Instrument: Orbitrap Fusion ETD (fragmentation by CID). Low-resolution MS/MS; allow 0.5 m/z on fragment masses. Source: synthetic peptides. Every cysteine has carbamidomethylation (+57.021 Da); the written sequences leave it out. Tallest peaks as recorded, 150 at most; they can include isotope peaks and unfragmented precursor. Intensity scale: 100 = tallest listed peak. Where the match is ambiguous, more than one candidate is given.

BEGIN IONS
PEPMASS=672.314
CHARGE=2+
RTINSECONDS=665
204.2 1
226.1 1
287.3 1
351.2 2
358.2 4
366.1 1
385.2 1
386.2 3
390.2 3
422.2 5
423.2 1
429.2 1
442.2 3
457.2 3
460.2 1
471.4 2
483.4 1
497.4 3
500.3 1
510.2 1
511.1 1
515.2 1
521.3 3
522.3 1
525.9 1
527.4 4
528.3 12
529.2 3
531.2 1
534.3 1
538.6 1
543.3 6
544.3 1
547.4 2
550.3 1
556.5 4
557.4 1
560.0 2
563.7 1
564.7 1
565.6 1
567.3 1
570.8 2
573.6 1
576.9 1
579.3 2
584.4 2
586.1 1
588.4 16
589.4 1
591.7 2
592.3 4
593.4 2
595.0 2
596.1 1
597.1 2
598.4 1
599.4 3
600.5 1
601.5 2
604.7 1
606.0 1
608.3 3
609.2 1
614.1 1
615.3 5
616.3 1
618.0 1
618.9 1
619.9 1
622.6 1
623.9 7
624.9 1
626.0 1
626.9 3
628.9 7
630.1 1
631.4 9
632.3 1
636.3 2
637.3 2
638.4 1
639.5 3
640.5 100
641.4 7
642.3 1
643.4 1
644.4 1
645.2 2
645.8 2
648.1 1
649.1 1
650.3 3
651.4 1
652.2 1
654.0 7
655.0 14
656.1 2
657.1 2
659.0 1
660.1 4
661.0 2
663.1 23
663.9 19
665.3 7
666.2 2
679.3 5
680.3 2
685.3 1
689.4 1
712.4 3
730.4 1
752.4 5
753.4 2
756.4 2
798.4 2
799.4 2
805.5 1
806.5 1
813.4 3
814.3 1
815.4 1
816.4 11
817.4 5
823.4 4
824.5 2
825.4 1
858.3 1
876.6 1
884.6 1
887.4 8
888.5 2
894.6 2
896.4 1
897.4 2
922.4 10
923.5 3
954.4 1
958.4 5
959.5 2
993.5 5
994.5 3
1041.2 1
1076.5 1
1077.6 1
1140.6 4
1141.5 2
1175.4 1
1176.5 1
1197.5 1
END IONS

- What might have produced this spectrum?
  PAGCAAHSAVAM[Oxidation]GK (99%)

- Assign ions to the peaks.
  y_3	351.2
a_4	358.2
b_4	386.2
y_4	422.2
y_4 isotope	423.2
b_5	457.2
y_5	521.3
y_5 isotope	522.3
b_6	528.3
b_6 isotope	529.2
y_12++	588.4
y_6	592.3
y_6 isotope	593.4
y_13++	623.9
a_7	637.3
precursor-H2O++	663.1
b_7	665.3
b_7 isotope	666.2
y_7	679.3
y_7 isotope	680.3
b_8	752.4
b_8 isotope	753.4
y_8	816.4
y_8 isotope	817.4
b_9	823.4
b_9 isotope	824.5
y_9	887.4
y_9 isotope	888.5
b_10	922.4
b_10 isotope	923.5
y_10	958.4
y_10 isotope	959.5
b_11	993.5
b_11 isotope	994.5
b_12	1140.6
b_12 isotope	1141.5

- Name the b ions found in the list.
  b4, b5, b6, b7, b8, b9, b10, b11 and b12.

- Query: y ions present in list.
  y3, y4, y5, y6, y7, y8, y9, y10, y12 and y13.